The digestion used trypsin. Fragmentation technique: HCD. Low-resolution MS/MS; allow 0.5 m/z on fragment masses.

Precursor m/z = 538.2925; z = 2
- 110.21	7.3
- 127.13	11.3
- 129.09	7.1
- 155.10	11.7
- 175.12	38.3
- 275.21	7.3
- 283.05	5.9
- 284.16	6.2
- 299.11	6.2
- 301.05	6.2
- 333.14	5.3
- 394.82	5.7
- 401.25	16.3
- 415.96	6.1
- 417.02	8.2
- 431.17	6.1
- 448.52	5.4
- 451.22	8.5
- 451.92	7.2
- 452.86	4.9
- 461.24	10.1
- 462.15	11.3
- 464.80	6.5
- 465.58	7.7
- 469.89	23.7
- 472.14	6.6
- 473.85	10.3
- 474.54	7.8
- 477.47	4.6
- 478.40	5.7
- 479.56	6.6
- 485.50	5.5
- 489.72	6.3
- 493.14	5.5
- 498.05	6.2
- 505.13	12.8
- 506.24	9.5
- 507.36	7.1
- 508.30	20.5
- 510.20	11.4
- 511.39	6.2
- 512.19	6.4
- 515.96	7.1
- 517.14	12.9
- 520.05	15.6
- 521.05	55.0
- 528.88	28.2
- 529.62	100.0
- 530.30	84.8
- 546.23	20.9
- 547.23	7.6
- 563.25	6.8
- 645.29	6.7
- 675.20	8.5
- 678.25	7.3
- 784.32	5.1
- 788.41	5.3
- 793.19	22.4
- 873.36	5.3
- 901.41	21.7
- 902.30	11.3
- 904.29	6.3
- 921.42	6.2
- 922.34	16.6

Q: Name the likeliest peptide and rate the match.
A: HHRDELLR
Confidence: confident

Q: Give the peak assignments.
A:
- parent-H2O²⁺, 529.62
- y4, 530.30
- y1, 175.12
- y7²⁺, 469.89
- b7, 901.41
- b4, 546.23
- y3, 401.25
- b7 iso1, 902.30
- b7²⁺, 451.22
- b5, 675.20
- b4 iso1, 547.23
- b2, 275.21
- y5, 645.29
- y4-H2O, 512.19
- y7-NH3, 921.42
- b3, 431.17
- b6, 788.41
- y6-NH3, 784.32

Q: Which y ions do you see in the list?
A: y1, y3, y4, y5 and y7.

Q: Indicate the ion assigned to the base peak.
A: Ion: parent-H2O²⁺. m/z: 529.62. Corresponds to the whole peptide after loss of water.

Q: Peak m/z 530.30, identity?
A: The peak at m/z 530.30 is the ion y4, which here means the last 4 residues (ELLR), charge 1+.